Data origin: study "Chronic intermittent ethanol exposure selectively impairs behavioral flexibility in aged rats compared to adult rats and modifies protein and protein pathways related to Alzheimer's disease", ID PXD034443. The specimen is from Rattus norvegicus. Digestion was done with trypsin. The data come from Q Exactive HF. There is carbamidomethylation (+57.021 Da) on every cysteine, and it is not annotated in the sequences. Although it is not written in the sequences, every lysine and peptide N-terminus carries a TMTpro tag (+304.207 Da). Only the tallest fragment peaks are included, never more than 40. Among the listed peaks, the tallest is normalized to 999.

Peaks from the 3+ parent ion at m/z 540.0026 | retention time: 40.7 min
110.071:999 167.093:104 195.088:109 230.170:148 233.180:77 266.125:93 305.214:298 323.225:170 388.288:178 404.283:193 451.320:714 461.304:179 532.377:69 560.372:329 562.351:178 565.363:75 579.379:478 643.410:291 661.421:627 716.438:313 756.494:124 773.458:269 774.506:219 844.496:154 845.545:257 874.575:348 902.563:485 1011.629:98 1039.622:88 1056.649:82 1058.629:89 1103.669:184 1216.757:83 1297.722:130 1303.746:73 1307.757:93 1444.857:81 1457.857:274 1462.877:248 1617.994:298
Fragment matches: 110.071 immonium H; 167.093 int(GH-28); 195.088 int(GH); 266.125 int(HQ); 305.214 cleaved tag; 404.283 b1; 451.320 y1; 461.304 b2; 532.377 a3; 560.372 b3; 562.351 y2-17; 579.379 y2; 643.410 b4-18; 661.421 b4; 716.438 y3; 756.494 b5-18; 773.458 y4; 774.506 b5; 844.496 y5; 845.545 b6; 902.563 b7; 1011.629 a8; 1039.622 b8; 1058.629 y7; 1617.994 p
Candidates, best first:
- VGVTLAGHQK (confidence 0.99)
Modifications: only the fixed ones
Elemental formula: C60[13C]14H126N16[15N]4O19
Calculated mass: 1616.9859 Da
Precursor mass error: +0.0 ppm
Explained intensity: 76%
Backbone bonds with an ion: 9 of 9
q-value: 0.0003
Precursor neutral mass: 1616.986 Da
Order not fixed by the main ion series: none